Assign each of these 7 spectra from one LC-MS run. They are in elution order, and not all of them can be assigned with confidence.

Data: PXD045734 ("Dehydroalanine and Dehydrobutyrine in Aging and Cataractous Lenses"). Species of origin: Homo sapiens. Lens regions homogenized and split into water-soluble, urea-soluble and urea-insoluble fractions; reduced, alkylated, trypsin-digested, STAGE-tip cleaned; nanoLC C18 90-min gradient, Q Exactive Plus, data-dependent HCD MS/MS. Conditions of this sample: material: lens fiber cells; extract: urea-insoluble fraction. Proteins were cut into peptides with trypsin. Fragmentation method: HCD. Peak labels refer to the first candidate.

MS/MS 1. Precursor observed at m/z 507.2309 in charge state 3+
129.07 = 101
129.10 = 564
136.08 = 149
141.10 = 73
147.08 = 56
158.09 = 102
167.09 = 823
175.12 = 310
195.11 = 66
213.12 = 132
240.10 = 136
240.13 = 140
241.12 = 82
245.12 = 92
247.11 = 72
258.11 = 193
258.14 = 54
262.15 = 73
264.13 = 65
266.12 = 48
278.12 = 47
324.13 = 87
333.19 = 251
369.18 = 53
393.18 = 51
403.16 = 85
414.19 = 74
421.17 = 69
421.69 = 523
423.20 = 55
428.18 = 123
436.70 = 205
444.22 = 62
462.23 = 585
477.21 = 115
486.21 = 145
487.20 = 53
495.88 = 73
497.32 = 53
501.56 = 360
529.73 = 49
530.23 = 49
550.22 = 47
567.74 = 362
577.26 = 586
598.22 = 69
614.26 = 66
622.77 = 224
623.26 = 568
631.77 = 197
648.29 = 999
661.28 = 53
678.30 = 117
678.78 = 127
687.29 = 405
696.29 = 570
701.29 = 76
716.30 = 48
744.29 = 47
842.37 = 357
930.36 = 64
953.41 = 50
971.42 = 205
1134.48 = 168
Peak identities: y1 at 175.12 | y2 at 262.15 | y3 at 333.19 | y4 at 462.23 | y5 at 577.26 | y6 at 648.29 | y7 at 842.37 | y7(2+) at 421.69 | y8 at 971.42 | y8(2+) at 486.21 | y9 at 1134.48 | y9(2+) at 567.74 | y10(2+) at 631.77 | y11(2+) at 696.29 | b2 at 258.14 | b5 at 678.30 | b6(2+) at 436.70 | b8(2+) at 529.73 | y1-NH3 at 158.09 | y2-NH3 at 245.12 | y4-H2O at 444.22 | y8-H2O at 953.41 | y8-H2O(2+) at 477.21 | y10-H2O(2+) at 622.77 | y10-NH3(2+) at 623.26 | y11-H2O(2+) at 687.29 | b2-H2O at 240.13 | b2-NH3 at 241.12 | b3-NH3 at 369.18 | b5-NH3 at 661.28 | b6-NH3(2+) at 428.18 | p-NH3(3+) at 501.56 | int(EQ-H2O) at 240.10 | int(EQ) at 258.11 | int(H[Carbamidomethyl]A) at 266.12 | int(EH[Carbamidomethyl]) at 324.13 | int(EQY-H2O) at 403.16 | int(EQY) at 421.17 | Y immonium at 136.08 | b8(2+) M+1 at 530.23
Ranked matches:
  KEQYEH[Carbamidomethyl]ADEASR: moderate, 75%

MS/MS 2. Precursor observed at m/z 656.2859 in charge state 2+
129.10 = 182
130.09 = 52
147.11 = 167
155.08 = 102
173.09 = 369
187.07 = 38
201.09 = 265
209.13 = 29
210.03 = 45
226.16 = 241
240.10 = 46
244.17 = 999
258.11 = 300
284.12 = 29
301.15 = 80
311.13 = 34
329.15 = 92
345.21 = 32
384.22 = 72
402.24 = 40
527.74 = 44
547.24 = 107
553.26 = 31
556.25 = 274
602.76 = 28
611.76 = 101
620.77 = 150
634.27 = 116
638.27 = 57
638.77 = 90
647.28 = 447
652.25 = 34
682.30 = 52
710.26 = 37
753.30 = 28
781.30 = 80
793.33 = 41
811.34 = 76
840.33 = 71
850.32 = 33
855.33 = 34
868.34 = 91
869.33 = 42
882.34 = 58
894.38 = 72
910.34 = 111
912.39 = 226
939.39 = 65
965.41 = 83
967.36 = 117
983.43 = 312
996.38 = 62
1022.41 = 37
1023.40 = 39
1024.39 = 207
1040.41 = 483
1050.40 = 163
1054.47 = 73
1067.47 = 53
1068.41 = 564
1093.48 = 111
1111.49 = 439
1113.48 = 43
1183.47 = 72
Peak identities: y1 at 147.11 | y2 at 244.17 | y3 at 345.21 | y4 at 402.24 | y6 at 682.30 | y7 at 811.34 | y8 at 912.39 | y9 at 983.43 | y10 at 1054.47 | y10(2+) at 527.74 | y11 at 1111.49 | y11(2+) at 556.25 | y12(2+) at 620.77 | b2 at 201.09 | b3 at 258.11 | b4 at 329.15 | b8 at 781.30 | b9 at 910.34 | b10 at 967.36 | b11 at 1068.41 | y1-H2O at 129.10 | y1-NH3 at 130.09 | y2-H2O at 226.16 | y4-H2O at 384.22 | y8-H2O at 894.38 | y9-H2O at 965.41 | y11-H2O at 1093.48 | y11-H2O(2+) at 547.24 | y12-H2O(2+) at 611.76 | b3-H2O at 240.10 | b4-H2O at 311.13 | b11-H2O at 1050.40 | a2 at 173.09 | a4 at 301.15 | a8 at 753.30 | a9 at 882.34 | a11 at 1040.41 | p-H2O(2+) at 647.28 | int(EG) at 187.07
Ranked matches:
  AEGAATEEEGTPK with a sodium ion in place of a proton (+21.982 Da) (unlocalised): strong, 90%
From protein: Brain acid soluble protein 1 (BASP1, P80723); Residues: 26-38

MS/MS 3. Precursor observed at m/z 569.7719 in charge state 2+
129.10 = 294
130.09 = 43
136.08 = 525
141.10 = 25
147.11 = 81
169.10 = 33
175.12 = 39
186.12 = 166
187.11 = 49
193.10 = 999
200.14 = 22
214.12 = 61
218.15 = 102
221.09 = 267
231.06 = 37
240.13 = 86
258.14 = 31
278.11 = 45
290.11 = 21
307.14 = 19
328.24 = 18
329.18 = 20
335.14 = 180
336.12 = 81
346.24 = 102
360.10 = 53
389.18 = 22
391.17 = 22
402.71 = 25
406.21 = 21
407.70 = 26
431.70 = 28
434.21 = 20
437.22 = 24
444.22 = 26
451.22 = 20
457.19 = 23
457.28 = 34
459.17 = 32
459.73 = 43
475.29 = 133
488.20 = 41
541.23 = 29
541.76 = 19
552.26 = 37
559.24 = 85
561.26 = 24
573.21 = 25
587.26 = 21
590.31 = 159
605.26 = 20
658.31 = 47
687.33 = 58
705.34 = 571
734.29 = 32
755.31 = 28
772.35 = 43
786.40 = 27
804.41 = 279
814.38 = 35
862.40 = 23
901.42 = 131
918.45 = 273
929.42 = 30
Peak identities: y1 at 147.11 | y2 at 218.15 | y3 at 346.24 | y4 at 475.29 | y5 at 590.31 | y6 at 705.34 | y7 at 804.41 | y7(2+) at 402.71 | y8 at 918.45 | y8(2+) at 459.73 | b2 at 221.09 | b3 at 335.14 | b4 at 434.21 | y1-H2O at 129.10 | y1-NH3 at 130.09 | y2-H2O at 200.14 | y3-H2O at 328.24 | y4-H2O at 457.28 | y6-H2O at 687.33 | y7-H2O at 786.40 | y8-NH3 at 901.42 | y8-NH3(2+) at 451.22 | a2 at 193.10 | a3 at 307.14 | a4 at 406.21 | p-NH3(2+) at 561.26 | int(NV-CO) at 186.12 | int(NV) at 214.12 | int(N[Deamidated]D) at 231.06 | int(EK-H2O) at 240.13 | int(EK) at 258.14 | int(YN) at 278.11 | int(EKA) at 329.18 | int(N[Deamidated]DE) at 360.10 | int(VN[Deamidated]DE) at 459.17 | int(N[Deamidated]DEK) at 488.20 | Y immonium at 136.08
Ranked matches:
  GYNVN[Deamidated]DEKAK: very strong, 99%
Precursor mass error: -0.9 ppm; From protein: Brain acid soluble protein 1 (BASP1, P80723); Residues: 11-20; Residues whose order the peaks leave open: G1-Y2

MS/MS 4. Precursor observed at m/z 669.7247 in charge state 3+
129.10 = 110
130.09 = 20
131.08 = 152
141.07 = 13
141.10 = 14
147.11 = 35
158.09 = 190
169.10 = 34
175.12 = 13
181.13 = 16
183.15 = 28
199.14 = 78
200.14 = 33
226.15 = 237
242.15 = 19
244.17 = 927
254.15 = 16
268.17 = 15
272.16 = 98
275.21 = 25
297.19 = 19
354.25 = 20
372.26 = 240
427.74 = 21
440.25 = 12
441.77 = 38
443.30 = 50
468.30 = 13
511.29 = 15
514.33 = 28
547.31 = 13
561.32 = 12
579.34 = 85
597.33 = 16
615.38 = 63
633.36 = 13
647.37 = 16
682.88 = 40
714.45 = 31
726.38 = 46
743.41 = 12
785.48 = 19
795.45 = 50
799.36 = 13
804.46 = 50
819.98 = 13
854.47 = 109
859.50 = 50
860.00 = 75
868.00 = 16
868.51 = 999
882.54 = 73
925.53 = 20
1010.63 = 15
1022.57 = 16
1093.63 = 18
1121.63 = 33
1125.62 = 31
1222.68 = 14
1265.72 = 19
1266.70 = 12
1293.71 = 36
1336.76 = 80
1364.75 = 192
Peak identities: y1 at 147.11 | y2 at 275.21 | y3 at 372.26 | y4 at 443.30 | y5 at 514.33 | y6 at 615.38 | y7 at 714.45 | y8 at 785.48 | y9 at 882.54 | y9(2+) at 441.77 | y10 at 1010.63 | y15(2+) at 819.98 | y16(3+) at 579.34 | b2 at 272.16 | b9 at 1125.62 | b10 at 1222.68 | b11 at 1293.71 | b11(2+) at 647.37 | y1-H2O at 129.10 | y1-NH3 at 130.09 | y3-H2O at 354.25 | y16-H2O(2+) at 859.50 | y16-NH3(2+) at 860.00 | b2-H2O at 254.15 | a1 at 131.08 | a2 at 244.17 | a11 at 1265.72 | int(PA-CO) at 141.10 | int(PA) at 169.10 | int(KP) at 226.15 | int(PAV) at 268.17 | int(KPA) at 297.19 | int(PAVTA) at 440.25 | int(PITR) at 468.30 | int(PAVTAA) at 511.29 | int(PITRE) at 597.33 | int(PITREE) at 726.38
Ranked matches:
  [Carbamidomethyl]-TIPITREEKPAVTAAPKK: moderate, 70%

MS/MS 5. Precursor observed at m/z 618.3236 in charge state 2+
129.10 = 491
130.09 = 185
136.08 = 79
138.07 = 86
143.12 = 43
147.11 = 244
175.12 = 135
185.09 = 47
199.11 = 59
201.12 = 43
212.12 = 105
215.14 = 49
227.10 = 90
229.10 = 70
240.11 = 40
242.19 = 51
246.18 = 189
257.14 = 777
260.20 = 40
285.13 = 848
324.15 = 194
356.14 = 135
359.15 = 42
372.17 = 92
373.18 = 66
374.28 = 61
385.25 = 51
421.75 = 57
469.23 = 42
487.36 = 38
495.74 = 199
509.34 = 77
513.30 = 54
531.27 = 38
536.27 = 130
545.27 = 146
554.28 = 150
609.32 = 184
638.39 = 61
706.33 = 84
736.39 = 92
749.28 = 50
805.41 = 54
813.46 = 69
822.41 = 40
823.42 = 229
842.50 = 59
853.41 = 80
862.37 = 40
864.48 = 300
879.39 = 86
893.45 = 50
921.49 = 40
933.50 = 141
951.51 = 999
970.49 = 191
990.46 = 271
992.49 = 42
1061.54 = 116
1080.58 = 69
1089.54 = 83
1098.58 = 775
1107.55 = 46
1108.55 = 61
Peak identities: y1 at 147.11 | y2 at 246.18 | y3 at 374.28 | y4 at 487.36 | y7 at 864.48 | y8 at 951.51 | y9 at 1098.58 | b2 at 285.13 | b3 at 372.17 | b6 at 749.28 | b7 at 862.37 | b8 at 990.46 | b8(2+) at 495.74 | b9 at 1089.54 | b9(2+) at 545.27 | y1-H2O at 129.10 | y1-NH3 at 130.09 | y8-H2O at 933.50 | y9-H2O at 1080.58 | b9-H2O(2+) at 536.27 | a2 at 257.14 | a9 at 1061.54 | p-H2O(2+) at 609.32 | int(SP) at 185.09 | int(LK) at 242.19
Ranked matches:
  HFSPEELKVK + a sodium ion in place of a proton (+21.982 Da) (site open): strong, 90%
From protein: Alpha-crystallin B chain (CRYAB, P02511); Residues: 83-92

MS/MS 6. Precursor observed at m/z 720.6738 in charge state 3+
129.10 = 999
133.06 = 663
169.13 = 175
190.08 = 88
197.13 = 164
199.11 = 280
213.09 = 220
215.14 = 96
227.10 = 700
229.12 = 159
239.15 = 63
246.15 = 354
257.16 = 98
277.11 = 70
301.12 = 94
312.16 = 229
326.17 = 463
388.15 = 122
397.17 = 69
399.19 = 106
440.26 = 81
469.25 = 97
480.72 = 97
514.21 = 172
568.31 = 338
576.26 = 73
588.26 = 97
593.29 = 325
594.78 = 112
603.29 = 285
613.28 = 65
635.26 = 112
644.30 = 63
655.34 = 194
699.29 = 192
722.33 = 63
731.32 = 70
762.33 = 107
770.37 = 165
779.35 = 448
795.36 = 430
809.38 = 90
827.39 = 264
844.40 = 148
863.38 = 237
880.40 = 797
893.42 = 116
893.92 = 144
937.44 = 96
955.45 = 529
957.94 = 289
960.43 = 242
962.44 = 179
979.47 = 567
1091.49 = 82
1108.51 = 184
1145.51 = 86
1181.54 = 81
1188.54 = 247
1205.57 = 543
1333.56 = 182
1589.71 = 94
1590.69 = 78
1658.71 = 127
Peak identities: y8 at 979.47 | y9 at 1108.51 | b6 at 809.38 | b7(2+) at 469.25 | b9 at 1181.54 | y8-NH3 at 962.44 | y9-NH3 at 1091.49
Ranked matches:
  [Carbamidomethyl]-EYLFQAKDEAEMSSWLR: very weak, 30%

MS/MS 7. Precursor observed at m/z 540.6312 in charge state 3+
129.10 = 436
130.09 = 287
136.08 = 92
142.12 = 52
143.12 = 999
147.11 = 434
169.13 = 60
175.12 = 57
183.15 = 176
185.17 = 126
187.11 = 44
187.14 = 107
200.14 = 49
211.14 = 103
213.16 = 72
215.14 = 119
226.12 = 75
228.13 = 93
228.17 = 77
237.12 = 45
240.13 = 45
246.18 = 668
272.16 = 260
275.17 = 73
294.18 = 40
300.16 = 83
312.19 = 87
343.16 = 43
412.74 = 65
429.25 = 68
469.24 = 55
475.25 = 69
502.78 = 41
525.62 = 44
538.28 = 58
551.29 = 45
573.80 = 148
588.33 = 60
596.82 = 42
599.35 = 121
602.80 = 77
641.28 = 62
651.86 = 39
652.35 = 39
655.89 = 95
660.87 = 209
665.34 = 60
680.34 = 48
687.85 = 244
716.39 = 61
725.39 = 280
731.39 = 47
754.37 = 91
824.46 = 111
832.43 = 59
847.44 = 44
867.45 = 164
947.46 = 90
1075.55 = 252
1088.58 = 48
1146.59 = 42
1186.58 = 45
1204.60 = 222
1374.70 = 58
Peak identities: y1 at 147.11 | y2 at 246.18 | y5 at 588.33 | y10(2+) at 596.82 | y11(2+) at 660.87 | y12(2+) at 725.39 | b2 at 300.16 | b9 at 1146.59 | b9(2+) at 573.80 | b11 at 1374.70 | b11(2+) at 687.85 | y1-H2O at 129.10 | y1-NH3 at 130.09 | y2-H2O at 228.17 | y11-H2O(2+) at 651.86 | y12-H2O(2+) at 716.39 | a1 at 143.12 | a2 at 272.16 | int(SV) at 187.11 | int(NL-CO) at 200.14 | int(NL) at 228.13 | int(NLD) at 343.16
Ranked matches:
  [Carbamidomethyl]-LEKDRFSVNLDVK: strong, 85%
Precursor mass error: +2.4 ppm; From protein: Alpha-crystallin B chain (CRYAB, P02511); Residues: 70-82; Residues whose order the peaks leave open: D4-V8, L10-D11